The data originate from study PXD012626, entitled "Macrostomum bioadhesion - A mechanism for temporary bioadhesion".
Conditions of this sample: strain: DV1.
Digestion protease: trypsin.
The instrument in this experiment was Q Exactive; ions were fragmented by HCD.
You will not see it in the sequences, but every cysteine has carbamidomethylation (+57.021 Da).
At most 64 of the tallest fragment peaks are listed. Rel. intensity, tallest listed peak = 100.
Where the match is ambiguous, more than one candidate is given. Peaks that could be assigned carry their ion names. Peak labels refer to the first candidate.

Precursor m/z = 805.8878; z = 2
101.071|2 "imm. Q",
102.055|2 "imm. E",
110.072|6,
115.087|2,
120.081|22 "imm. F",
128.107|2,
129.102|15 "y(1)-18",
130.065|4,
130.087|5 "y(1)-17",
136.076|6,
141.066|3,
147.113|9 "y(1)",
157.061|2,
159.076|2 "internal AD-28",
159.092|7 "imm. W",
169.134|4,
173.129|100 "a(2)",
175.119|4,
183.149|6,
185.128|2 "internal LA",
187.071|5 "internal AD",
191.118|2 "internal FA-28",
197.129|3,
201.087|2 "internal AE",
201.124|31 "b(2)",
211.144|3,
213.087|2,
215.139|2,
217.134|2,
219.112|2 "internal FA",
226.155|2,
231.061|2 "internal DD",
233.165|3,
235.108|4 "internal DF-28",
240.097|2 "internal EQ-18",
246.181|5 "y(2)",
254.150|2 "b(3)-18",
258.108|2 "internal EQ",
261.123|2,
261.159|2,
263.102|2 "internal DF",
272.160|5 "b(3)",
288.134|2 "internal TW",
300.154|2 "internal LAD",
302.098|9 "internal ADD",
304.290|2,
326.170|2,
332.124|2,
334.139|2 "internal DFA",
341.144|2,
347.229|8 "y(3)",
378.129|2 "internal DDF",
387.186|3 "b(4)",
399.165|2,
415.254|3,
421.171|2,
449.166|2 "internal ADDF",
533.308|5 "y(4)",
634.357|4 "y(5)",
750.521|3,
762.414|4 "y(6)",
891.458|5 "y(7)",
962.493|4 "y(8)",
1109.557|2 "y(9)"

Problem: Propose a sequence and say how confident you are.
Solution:
  SLADDFAEQTWTVK, 0.99

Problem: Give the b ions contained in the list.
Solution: b2, b3 and b4.

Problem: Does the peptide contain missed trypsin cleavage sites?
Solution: No.